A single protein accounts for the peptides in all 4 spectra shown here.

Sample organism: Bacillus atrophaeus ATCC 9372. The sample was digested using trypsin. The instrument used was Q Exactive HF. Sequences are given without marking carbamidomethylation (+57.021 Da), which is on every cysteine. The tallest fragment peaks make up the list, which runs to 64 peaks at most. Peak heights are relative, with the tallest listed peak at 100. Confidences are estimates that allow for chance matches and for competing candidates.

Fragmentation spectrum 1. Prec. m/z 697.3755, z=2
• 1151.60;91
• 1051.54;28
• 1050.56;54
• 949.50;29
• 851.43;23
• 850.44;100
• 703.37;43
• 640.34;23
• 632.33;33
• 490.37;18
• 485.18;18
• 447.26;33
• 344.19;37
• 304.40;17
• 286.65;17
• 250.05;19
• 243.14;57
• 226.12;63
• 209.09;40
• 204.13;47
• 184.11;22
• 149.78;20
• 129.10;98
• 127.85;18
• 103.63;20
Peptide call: NKTTVFAGQSGVGK
Conf.: almost certain, 99%
Annotation: 204.13 [y2 +GK], 447.26 [y5 +SGV], 632.33 [y7 +GQ], 703.37 [y8 +A], 850.44 [y9 +F], 949.50 [y10 +V], 1050.56 [y11 +T], 1151.60 [y12 +T], 243.14 [b2 +NK], 344.19 [b3 +T], 129.10 [y1-H2O], 226.12 [b2-NH3]

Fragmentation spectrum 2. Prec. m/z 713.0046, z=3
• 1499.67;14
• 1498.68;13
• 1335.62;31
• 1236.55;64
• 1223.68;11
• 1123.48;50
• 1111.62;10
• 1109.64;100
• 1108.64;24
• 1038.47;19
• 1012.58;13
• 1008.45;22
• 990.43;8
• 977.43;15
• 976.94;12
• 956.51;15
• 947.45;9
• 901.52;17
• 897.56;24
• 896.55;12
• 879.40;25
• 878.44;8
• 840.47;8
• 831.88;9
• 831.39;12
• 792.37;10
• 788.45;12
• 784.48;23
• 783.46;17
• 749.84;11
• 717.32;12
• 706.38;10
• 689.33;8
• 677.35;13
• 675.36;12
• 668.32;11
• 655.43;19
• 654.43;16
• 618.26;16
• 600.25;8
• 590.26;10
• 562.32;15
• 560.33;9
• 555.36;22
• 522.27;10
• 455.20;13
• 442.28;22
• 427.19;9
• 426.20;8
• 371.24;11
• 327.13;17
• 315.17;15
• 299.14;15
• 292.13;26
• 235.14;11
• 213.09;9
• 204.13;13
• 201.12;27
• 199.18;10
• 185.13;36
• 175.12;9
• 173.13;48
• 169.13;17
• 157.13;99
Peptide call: ALSGFYYVLDESDDTKEGK
Conf.: almost certain, 99%
Annotation: 204.13 [y2 +GK], 562.32 [y5 +TKE], 677.35 [y6 +D], 792.37 [y7 +D], 879.40 [y8 +S], 1008.45 [y9 +E], 1123.48 [y10 +D], 1236.55 [y11 +L], 1335.62 [y12 +V], 668.32 [y12++], 1498.68 [y13 +Y], 749.84 [y13++], 831.39 [y14++ +Y], 976.94 [y17++ +SGF], 689.33 [y18+++ +L], 185.13 [b2 +AL], 315.17 [y3-H2O], 990.43 [y9-H2O], 157.13 [a2], 292.13 [SGF internal], 426.20 [YYV internal], 1499.67 [y13 M+1]
Probably mixed in: AVDHVIAGDCPVILDAGALTK [z=3] - 522.27 [b5], 675.36 [y7], 788.45 [y8], 1038.47 [b10]

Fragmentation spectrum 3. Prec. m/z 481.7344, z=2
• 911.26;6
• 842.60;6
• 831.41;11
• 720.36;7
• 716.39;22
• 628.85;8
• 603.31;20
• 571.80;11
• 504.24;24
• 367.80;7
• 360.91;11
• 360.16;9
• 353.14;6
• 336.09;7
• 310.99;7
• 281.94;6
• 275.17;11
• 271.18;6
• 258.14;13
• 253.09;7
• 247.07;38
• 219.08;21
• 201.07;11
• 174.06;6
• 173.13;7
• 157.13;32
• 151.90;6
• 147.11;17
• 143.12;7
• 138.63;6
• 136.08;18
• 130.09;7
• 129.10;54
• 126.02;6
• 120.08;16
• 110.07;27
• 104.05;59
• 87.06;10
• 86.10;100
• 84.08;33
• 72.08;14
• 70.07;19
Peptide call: MDLVNDQK
Conf.: almost certain, 99%
Annotation: 147.11 [y1 +K], 275.17 [y2 +Q], 504.24 [y4 +ND], 603.31 [y5 +V], 716.39 [y6 +L], 831.41 [y7 +D], 247.07 [b2 +MD], 360.16 [b3 +L], 129.10 [y1-H2O], 130.09 [y1-NH3], 258.14 [y2-NH3], 219.08 [a2], 72.08 [immonium V], 84.08 [immonium K-NH3], 86.10 [immonium L/I], 87.06 [immonium N], 104.05 [immonium M]

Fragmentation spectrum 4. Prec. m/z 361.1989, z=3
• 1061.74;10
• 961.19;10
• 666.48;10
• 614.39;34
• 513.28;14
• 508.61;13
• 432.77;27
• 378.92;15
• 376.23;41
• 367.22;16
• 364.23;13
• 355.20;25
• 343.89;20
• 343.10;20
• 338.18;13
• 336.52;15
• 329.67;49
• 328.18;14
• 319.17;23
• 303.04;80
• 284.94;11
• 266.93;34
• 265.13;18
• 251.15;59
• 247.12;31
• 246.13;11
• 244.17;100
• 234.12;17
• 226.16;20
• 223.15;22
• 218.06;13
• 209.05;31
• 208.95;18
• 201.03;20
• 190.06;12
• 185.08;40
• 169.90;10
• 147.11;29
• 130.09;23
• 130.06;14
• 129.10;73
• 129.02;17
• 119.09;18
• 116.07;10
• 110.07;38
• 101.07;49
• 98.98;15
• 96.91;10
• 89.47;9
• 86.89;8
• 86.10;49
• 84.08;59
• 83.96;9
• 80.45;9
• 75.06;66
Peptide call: GCLHLKEPK
Conf.: almost certain, 99%
Annotation: 147.11 [y1 +K], 244.17 [y2 +P], 614.39 [y5 +LKE], 376.23 [y6++ +H], 432.77 [y7++ +L], 218.06 [b2 +GC], 355.20 [b6++], 129.10 [y1-H2O], 130.09 [y1-NH3], 226.16 [y2-H2O], 367.22 [y6-H2O++], 190.06 [a2], 364.23 [LHL internal], 84.08 [immonium K-NH3], 86.10 [immonium L/I], 110.07 [immonium H]

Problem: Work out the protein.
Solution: Small ribosomal subunit biogenesis GTPase RsgA (rsgA, A0ABM5LWA7).

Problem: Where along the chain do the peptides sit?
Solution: ALSGFYYVLDESDDTKEGK (9-27), MDLVNDQK (120-127), NKTTVFAGQSGVGK (166-179), GCLHLKEPK (258-266).

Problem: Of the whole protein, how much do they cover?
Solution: That is 50 of 300 residues, so 17%.